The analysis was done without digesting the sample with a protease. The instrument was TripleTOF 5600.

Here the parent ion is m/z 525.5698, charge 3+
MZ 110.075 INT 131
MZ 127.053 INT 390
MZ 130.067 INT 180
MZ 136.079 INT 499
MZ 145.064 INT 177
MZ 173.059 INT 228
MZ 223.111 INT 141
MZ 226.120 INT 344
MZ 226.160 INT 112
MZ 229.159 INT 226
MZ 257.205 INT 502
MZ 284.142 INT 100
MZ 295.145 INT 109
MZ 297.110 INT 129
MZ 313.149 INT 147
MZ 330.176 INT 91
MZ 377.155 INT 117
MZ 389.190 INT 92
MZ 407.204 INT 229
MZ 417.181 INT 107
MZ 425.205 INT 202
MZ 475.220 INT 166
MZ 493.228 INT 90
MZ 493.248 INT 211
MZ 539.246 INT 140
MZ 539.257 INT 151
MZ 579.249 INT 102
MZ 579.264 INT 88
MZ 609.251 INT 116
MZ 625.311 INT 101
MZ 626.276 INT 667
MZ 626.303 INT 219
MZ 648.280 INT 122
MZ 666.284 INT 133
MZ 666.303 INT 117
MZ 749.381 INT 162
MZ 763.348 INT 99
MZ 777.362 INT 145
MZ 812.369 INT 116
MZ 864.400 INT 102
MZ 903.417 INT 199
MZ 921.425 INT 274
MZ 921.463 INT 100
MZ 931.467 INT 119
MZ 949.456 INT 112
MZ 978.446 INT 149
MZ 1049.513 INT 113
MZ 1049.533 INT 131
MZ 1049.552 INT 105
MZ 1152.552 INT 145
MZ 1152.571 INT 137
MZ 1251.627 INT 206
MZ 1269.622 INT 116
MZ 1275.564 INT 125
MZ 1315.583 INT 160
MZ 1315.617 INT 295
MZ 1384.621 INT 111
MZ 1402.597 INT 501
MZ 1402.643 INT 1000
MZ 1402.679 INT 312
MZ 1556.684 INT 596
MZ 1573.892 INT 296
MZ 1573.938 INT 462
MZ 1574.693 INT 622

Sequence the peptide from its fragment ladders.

For the precursor at m/z 525.5698 in charge state 3+, the neutral mass is 1573.688 Da.

Reading the y ions from the C-terminus, with water plus a proton (19.018) as the start:
y2 297.110: +278.092 = a gap, perhaps D + Y, or F + M, or M + M(+15.99)
y3 425.205: +128.095 = K
y4 539.246: +114.041 = N
y5 626.276: +87.030 = S
y6 812.369: +186.093 = W
y? 1152.552: +340.183 = a gap of unknown composition
y? 1315.617: +163.065 = Y
y? 1402.643: +87.026 = S
The gap from the last y ion to the whole peptide (MH+) is 172.05, which corresponds to a gap, perhaps D + G

From the N-terminus, the b series, with one proton (1.007) as its origin:
b2 173.059: +172.052 = a gap, perhaps D + G
b? 579.249: +406.190 = a gap of unknown composition
b? 666.284: +87.035 = S
b? 763.348: +97.064 = P

The complement of y 1152.552 lies 156.10 from b 579.249: R

Partial sequence: [172.052 Da]SYRSPWSNK[278.092 Da].

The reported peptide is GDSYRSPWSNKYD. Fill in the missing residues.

The gap of 172.052 is GD, calculated 172.048.
The gap of 278.092 is YD, calculated 278.090.
The whole peptide comes to 1573.680 Da, against 1573.688 measured.

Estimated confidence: 0.99
Peak identities:
297.110: y(2) +YD
425.205: y(3) +K
539.246: y(4) +N
626.276: y(5) +S
812.369: y(6) +W
1152.552: y(9) +RSP
1315.617: y(10) +Y
1402.643: y(11) +S
173.059: b(2) +GD
579.249: b(5) +SYR
666.284: b(6) +S
763.348: b(7) +P
949.456: b(8) +W
475.220: b(8)²⁺
407.204: y(3)-H2O
609.251: y(5)-NH3
978.446: y(8)-H2O
1384.621: y(11)-H2O
648.280: b(6)-H2O
145.064: a(2)
921.425: a(8)
1574.693: p
330.176: internal-SNK
493.248: internal-SNKY
136.079: immonium Y